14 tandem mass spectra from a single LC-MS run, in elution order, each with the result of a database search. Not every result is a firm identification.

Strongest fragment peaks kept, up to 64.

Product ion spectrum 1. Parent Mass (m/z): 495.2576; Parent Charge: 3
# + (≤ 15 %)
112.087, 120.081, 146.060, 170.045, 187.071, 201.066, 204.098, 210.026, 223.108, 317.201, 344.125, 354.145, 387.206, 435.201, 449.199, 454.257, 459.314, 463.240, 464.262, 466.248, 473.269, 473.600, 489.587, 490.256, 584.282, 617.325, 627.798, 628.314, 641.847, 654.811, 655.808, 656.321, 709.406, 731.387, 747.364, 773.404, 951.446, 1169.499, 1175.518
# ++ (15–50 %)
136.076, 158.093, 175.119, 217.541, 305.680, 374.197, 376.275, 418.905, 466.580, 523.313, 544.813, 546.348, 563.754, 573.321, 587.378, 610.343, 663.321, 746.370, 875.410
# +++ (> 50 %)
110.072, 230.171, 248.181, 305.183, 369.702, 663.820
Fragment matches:
376.275	y(1)
587.378	y(4)
369.702	y(5)^2
584.282	y(8)^2
317.201	b(1)
454.257	b(2)
617.325	b(3)
746.370	b(4)
449.199	b(5)^2
489.587	p-NH3^3
110.072	immonium H
136.076	immonium Y
230.171	tag ion
Peptide: (tmt)-SHYEEGPGK(tmt) plus a sodium ion in place of a proton (+21.982 Da), site not determined, probability 90%

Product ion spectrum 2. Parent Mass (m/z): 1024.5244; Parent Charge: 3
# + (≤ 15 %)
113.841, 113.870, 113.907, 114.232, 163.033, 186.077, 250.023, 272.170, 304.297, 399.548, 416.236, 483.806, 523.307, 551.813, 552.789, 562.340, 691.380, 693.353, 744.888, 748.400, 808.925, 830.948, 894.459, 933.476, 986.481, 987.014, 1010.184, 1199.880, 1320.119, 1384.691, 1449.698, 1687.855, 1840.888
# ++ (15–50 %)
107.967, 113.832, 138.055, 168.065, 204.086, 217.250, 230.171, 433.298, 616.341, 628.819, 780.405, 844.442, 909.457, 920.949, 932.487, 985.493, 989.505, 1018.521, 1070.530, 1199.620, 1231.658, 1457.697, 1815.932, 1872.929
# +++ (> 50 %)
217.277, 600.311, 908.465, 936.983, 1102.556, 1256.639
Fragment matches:
433.298	y(2)
562.340	y(3)
691.380	y(4)
748.400	y(5)
932.487	y(7)
989.505	y(8)
1102.556	y(9)
1199.620	y(10)
600.311	y(10)^2
1256.639	y(11)
628.819	y(11)^2
1384.691	y(12)
1840.888	y(18)
920.949	y(18)^2
416.236	b(2)
523.307	b(6)^2
551.813	b(7)^2
1231.658	b(8)
616.341	b(8)^2
744.888	b(11)^2
780.405	b(12)^2
808.925	b(13)^2
1687.855	b(14)
844.442	b(14)^2
1815.932	b(15)
908.465	b(15)^2
1872.929	b(16)
936.983	b(16)^2
985.493	b(17)^2
1070.530	b(19)^2
1320.119	b(24)^2
1018.521	p-H2O^3
230.171	tag ion
Peptide: (tmt)-GETGNK(tmt)GEP(ox)GSAGAQGPP(ox)GPSGEEGK(tmt), probability 70%

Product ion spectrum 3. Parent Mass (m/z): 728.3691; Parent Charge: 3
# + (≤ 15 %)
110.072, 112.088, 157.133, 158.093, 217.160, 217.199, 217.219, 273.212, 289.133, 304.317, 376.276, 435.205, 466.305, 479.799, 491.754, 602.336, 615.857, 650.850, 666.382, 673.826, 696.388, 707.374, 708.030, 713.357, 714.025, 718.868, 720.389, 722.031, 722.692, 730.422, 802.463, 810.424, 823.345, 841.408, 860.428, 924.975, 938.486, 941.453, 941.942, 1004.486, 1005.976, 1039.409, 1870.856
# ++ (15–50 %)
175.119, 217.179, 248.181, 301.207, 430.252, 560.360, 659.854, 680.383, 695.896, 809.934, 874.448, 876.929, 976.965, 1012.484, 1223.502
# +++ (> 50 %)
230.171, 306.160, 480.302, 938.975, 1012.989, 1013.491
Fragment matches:
175.119	y(1)
306.160	y(2)
435.205	y(3)
823.345	y(6)
1039.409	y(8)
1223.502	y(10)
841.408	y(12)^2
876.929	y(13)^2
941.453	y(14)^2
301.207	b(1)
430.252	b(2)
602.336	b(4)
480.302	b(5)^2
615.857	b(8)^2
680.383	b(9)^2
809.934	b(11)^2
874.448	b(12)^2
938.975	b(13)^2
1004.486	b(14)^2
158.093	y(1)-NH3
289.133	y(2)-NH3
273.212	a(1)
722.031	p-H2O^3
112.088	immonium R-NH3
230.171	tag ion
Peptide: (tmt)-AEATK(tmt)PSSEVC(cam)EEMR as its M+1 isotope, probability 99%
Molecular formula: C84[13C]8H154N22[15N]2O32S2

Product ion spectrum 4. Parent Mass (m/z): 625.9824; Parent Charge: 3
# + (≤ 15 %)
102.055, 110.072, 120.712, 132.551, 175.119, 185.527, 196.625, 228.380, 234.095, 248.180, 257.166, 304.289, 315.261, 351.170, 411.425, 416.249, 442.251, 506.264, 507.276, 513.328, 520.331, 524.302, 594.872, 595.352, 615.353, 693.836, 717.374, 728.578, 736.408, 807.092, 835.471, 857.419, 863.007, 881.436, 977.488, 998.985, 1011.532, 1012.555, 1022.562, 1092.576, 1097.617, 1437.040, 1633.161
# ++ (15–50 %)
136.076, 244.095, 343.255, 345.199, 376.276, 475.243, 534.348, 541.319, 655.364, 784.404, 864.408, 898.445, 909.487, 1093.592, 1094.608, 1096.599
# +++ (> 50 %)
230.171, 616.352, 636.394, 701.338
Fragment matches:
175.119	y(1)
475.243	y(3)
701.338	y(5)
351.170	y(5)^2
864.408	y(6)
977.488	y(7)
345.199	b(1)
442.251	b(2)
541.319	b(3)
655.364	b(4)
784.404	b(5)
898.445	b(6)
1011.532	b(7)
513.328	a(3)
244.095	internal-NE
102.055	immonium E
110.072	immonium H
136.076	immonium Y
230.171	tag ion
Peptide: (tmt)-DPVNENLYPEHYR as its M+1 isotope, probability 99%
Molecular formula: C81[13C]4H124N21[15N]O26

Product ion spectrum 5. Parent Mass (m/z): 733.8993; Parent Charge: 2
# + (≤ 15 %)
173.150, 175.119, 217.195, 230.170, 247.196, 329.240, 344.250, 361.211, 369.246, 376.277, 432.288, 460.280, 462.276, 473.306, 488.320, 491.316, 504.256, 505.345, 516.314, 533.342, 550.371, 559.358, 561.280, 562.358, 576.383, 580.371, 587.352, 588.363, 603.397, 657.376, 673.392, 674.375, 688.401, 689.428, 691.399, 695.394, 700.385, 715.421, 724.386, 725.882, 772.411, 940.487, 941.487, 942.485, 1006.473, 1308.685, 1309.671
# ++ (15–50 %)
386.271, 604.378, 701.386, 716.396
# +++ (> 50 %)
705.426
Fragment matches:
376.277	y(1)
580.371	y(3)
695.394	y(4)
329.240	b(1)
657.376	b(4)
772.411	b(5)
562.358	y(3)-H2O
561.280	y(8)-NH3^2
230.170	tag ion
Peptide: (tmt)-VQAEN(deam)DFGK(tmt), probability 55%

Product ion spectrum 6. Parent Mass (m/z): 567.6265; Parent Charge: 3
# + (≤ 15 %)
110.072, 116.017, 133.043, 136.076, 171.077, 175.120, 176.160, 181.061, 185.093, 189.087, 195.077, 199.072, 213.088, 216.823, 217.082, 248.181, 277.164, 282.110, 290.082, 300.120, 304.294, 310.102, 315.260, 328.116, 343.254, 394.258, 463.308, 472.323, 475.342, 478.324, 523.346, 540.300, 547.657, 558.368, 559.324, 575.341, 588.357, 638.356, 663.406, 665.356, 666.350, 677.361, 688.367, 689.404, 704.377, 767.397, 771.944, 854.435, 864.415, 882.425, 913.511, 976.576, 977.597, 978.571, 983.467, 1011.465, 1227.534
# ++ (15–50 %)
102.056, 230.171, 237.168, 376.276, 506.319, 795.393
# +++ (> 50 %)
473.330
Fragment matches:
376.276	y(1)
473.330	y(2)
237.168	y(2)^2
588.357	y(3)
689.404	y(4)
343.254	b(1)
506.319	b(2)
666.350	b(3)
795.393	b(4)
882.425	b(5)
1011.465	b(6)
1227.534	b(8)
864.415	b(5)-H2O
315.260	a(1)
478.324	a(2)
638.356	a(3)
767.397	a(4)
854.435	a(5)
983.467	a(6)
185.093	internal-DP-CO
189.087	internal-ES-CO
199.072	internal-ES-H2O
213.088	internal-DP
217.082	internal-ES
290.082	internal-C(cam)E
102.056	immonium E
133.043	immonium C(cam)
136.076	immonium Y
230.171	tag ion
Peptide: (tmt)-LYC(cam)ESETDPK(tmt) as its M+1 isotope, probability 99%
Molecular formula: C68[13C]8H120N14[15N]2O25S

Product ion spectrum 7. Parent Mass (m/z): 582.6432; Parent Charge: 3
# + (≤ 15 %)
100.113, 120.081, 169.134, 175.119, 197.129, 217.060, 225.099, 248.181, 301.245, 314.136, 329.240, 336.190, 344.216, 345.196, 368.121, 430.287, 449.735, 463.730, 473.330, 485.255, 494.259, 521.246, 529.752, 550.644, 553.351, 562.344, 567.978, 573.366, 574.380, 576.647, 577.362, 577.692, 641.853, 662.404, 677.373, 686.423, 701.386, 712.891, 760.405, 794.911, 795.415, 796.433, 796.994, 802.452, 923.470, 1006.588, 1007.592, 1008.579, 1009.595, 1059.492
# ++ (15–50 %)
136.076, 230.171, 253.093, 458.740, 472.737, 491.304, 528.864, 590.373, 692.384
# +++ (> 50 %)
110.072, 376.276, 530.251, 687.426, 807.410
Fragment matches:
376.276	y(1)
491.304	y(2)
590.373	y(3)
687.426	y(4)
344.216	y(4)^2
802.452	y(5)
329.240	b(1)
430.287	b(2)
692.384	b(4)
807.410	b(5)
472.737	b(6)^2
1059.492	b(7)
530.251	b(7)^2
463.730	b(6)-H2O^2
521.246	b(7)-H2O^2
301.245	a(1)
169.134	internal-PV-CO
197.129	internal-PV
225.099	internal-DH-CO
253.093	internal-DH
368.121	internal-DDH
110.072	immonium H
120.081	immonium F
230.171	tag ion
Peptide: (tmt)-VTFDDHDPVDK(tmt), probability 99%
Molecular formula: C72[13C]8H122N16[15N]2O25

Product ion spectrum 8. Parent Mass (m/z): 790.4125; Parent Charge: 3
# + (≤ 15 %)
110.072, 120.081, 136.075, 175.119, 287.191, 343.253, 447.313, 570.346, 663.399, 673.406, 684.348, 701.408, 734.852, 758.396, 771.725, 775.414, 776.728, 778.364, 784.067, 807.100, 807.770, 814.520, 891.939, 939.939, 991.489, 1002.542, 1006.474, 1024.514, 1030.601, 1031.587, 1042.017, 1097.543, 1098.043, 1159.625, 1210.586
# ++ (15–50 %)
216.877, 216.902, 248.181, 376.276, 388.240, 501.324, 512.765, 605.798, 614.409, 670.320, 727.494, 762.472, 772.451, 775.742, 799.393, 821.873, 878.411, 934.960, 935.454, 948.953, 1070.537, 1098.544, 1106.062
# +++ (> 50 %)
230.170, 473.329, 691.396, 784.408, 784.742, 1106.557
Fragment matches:
376.276	y(1)
473.329	y(2)
701.408	y(4)
772.451	y(5)
1024.514	y(7)
512.765	y(7)^2
1210.586	y(9)
605.798	y(9)^2
670.320	y(10)^2
734.852	y(11)^2
778.364	y(12)^2
821.873	y(13)^2
878.411	y(14)^2
934.960	y(15)^2
991.489	y(16)^2
1042.017	y(17)^2
287.191	b(1)
388.240	b(2)
501.324	b(3)
614.409	b(4)
727.494	b(5)
814.520	b(6)
1030.601	b(8)
570.346	y(3)-NH3
784.408	p-H2O^3
784.742	p-NH3^3
230.170	tag ion
935.454	y(15)^2+i
Peptide: (tmt)-GTILISSEEGETEANNPK(tmt) with a sodium ion in place of a proton (+21.982 Da) (unlocalised), probability 90%

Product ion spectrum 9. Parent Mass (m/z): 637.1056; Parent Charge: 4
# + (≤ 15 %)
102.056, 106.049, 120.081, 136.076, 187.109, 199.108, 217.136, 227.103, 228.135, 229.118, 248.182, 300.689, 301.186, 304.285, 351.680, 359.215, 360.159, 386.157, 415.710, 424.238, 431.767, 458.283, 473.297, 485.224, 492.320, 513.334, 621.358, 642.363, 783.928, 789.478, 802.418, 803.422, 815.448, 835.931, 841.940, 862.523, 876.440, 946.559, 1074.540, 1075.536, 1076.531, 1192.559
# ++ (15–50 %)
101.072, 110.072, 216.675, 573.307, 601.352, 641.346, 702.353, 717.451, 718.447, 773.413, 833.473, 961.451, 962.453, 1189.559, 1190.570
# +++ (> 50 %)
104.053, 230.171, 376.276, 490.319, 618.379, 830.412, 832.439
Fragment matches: none made
Peptide: none found

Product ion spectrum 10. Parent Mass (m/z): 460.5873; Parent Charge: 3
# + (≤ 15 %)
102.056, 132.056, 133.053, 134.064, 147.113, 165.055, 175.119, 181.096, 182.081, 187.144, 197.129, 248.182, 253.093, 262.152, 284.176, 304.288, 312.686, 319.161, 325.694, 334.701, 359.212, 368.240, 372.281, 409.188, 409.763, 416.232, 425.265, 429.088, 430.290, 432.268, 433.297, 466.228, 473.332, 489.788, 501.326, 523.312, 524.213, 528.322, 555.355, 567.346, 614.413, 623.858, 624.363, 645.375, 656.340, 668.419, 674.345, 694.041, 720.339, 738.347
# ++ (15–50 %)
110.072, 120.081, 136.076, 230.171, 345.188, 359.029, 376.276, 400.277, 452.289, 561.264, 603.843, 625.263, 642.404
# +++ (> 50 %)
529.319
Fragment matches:
175.119	y(1)
262.152	y(2)
409.188	y(3)
524.213	y(4)
625.263	y(5)
738.347	y(6)
400.277	b(2)
529.319	b(3)
642.404	b(4)
345.188	y(3)-CH4SO
561.264	y(5)-CH4SO
674.345	y(6)-CH4SO
720.339	y(6)-H2O
372.281	a(2)
501.326	a(3)
614.413	a(4)
102.056	immonium E
230.171	tag ion
Peptide: (tmt)-GLEILTDM(ox)SR, probability 99%
Molecular formula: C55[13C]4H103N14[15N]O20S

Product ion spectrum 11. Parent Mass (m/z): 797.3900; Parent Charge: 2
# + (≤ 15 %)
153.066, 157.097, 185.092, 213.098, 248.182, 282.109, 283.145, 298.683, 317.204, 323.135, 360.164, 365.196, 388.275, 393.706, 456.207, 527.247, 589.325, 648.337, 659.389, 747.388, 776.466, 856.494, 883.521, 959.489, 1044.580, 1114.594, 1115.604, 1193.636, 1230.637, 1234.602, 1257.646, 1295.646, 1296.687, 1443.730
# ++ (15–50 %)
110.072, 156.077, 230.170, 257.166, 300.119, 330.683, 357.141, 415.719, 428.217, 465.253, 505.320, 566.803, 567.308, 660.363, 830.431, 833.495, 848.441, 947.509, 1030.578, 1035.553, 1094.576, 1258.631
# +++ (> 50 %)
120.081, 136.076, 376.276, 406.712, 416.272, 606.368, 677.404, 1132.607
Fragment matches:
156.077	y(1)
213.098	y(2)
360.164	y(3)
589.325	b(3)
959.489	b(6)
1234.602	b(8)
110.072	immonium H
120.081	immonium F
230.170	tag ion
Peptide: (tmt)-LMDNQQFQFGH, probability 45%

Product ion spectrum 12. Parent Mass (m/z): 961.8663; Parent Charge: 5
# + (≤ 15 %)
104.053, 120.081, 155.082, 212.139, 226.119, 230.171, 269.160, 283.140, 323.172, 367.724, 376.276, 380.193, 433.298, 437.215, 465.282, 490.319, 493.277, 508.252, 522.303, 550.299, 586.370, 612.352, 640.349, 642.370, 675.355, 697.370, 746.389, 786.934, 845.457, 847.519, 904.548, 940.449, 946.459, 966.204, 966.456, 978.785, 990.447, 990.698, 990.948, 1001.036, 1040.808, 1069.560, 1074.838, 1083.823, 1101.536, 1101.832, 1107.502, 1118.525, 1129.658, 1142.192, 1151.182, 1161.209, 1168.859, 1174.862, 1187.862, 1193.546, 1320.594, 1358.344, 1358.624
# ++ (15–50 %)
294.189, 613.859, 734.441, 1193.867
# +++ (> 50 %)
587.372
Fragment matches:
376.276	y(1)
433.298	y(2)
490.319	y(3)
587.372	y(4)
294.189	y(4)^2
734.441	y(5)
367.724	y(5)^2
847.519	y(6)
904.548	y(7)
1129.658	y(9)
613.859	y(10)^2
642.370	y(11)^2
675.355	b(5)
746.389	b(6)
845.457	b(7)
786.934	b(12)^2
1001.036	b(16)^2
1069.560	b(17)^2
940.449	b(22)^3
978.785	b(23)^3
1040.808	b(25)^3
1083.823	b(26)^3
1107.502	b(27)^3
1151.182	b(28)^3
1174.862	b(29)^3
1193.867	b(30)^3
155.082	internal-GP
226.119	internal-PQ
283.140	internal-PQG
323.172	internal-PPQ
380.193	internal-LEH
493.277	internal-PPQGL
640.349	internal-PPQGLF
104.053	immonium M
120.081	immonium F
230.171	tag ion
Peptide: (tmt)-TGASEAVPSEGK(tmt)GELEHS(ph)QQEEDGEEAMAGPPQGLFPGGK(tmt), probability 75%

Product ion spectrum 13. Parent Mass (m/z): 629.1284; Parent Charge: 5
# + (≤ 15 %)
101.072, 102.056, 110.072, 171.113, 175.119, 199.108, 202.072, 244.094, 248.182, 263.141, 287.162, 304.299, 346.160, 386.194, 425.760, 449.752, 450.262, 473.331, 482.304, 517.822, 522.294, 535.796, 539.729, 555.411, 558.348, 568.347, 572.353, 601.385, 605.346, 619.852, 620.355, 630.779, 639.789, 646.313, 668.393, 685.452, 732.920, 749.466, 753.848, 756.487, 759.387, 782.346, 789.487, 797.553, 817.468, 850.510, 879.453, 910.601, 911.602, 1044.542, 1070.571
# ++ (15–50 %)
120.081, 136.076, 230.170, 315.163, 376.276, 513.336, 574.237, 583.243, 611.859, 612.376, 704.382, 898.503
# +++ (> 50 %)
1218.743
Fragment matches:
376.276	y(1)
513.336	y(2)
749.466	y(4)
850.510	y(5)
425.760	y(5)^2
482.304	y(6)^2
517.822	y(7)^2
568.347	y(8)^2
611.859	y(9)^2
668.393	y(10)^2
732.920	y(11)^2
539.729	b(7)^2
583.243	b(8)^2
639.789	b(9)^2
753.848	b(11)^2
782.346	b(12)^2
574.237	b(8)-H2O^2
630.779	b(9)-H2O^2
102.056	immonium E
110.072	immonium H
136.076	immonium Y
230.170	tag ion
Peptide: (tmt)-M(ox)HDYDGNSLLDGLELSTAITHVHK(tmt) as its M+1 isotope, probability 98%
Molecular formula: C131[13C]8H220N34[15N]2O44S

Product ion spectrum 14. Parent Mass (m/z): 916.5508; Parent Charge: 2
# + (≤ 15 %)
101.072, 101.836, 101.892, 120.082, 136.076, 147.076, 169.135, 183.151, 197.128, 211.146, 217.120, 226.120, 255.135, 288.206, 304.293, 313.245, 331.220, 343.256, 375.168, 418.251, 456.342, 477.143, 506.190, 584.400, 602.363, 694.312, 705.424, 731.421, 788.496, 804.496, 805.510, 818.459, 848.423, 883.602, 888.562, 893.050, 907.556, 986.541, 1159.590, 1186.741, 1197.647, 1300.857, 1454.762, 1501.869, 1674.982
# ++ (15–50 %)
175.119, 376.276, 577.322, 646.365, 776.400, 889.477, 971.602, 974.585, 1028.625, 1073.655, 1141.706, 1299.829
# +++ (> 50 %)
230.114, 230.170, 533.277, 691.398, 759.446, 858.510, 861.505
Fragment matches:
376.276	y(1)
691.398	y(3)
861.505	y(5)
974.585	y(6)
1073.655	y(7)
1186.741	y(8)
1299.829	y(9)
1501.869	y(11)
331.220	b(1)
418.251	b(2)
533.277	b(3)
646.365	b(4)
759.446	b(5)
858.510	b(6)
971.602	b(7)
1028.625	b(8)
1141.706	b(9)
577.322	y(2)-NH3
907.556	p-H2O^2
183.151	internal-LP-CO
211.146	internal-LP
230.170	tag ion
Peptide: (tmt)-TSDLIVLGLPW(diox)K(tmt), probability 90%
Molecular formula: C80[13C]8H144N16[15N]2O23

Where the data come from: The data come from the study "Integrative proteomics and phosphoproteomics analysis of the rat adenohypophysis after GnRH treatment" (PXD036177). Sample species: Rattus norvegicus. Experimental condition: material: adenohypophysis; multiplexed conditions: negative control and GnRH (gonadorelin) treated. Digested with trypsin. Recorded with HCD fragmentation (instrument: Q Exactive HF).